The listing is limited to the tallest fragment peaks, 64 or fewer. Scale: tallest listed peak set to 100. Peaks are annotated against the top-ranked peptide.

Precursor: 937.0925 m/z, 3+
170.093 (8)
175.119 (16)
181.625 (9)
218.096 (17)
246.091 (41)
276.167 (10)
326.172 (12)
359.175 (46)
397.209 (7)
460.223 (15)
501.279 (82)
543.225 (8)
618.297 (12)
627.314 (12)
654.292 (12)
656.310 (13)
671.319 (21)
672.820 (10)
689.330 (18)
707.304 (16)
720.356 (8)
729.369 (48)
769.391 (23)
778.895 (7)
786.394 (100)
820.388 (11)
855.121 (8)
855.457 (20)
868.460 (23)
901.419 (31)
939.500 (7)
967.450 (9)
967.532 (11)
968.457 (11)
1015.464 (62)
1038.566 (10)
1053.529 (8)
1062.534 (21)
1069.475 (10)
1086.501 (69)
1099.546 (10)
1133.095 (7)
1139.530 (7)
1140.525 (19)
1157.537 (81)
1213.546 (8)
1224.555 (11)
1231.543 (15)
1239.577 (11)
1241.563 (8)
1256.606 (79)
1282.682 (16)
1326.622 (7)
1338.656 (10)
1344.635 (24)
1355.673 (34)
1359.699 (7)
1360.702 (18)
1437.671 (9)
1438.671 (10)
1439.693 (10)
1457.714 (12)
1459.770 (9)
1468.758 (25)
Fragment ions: 707.304 y6; 820.388 y7; 967.450 y8; 1086.501 b20-H2O^2; 1224.555 y10; 1241.563 b11; 1437.671 y13; 1438.671 y13+i
Candidate peptides: {"AIHMALNC(cam)C(cam)GLMGGVEQFISDTC(cam)PK": "strong"}
Elemental formula: C117H189N33O37S5 | Precursor mass error: +1.1 ppm | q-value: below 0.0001 | Precursor neutral mass: 2808.256 Da | Stretches of unproven order: A1-L11, G13-V15, E16-Q17, S20-K25

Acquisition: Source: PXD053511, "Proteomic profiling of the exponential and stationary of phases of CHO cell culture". Organism of origin: Cricetulus griseus. Conditions of this sample: strain: CHO-K1GS (non-antibody producing); material: cell pellet; medium: CD FortiCHO with 4 mM L-glutamine; treatment: cycloheximide before harvest; dose: 100 µg/ml for 5 min; time: 96 h (exponential phase). Enzyme: trypsin. The instrument was Orbitrap Eclipse, and the fragmentation method was HCD.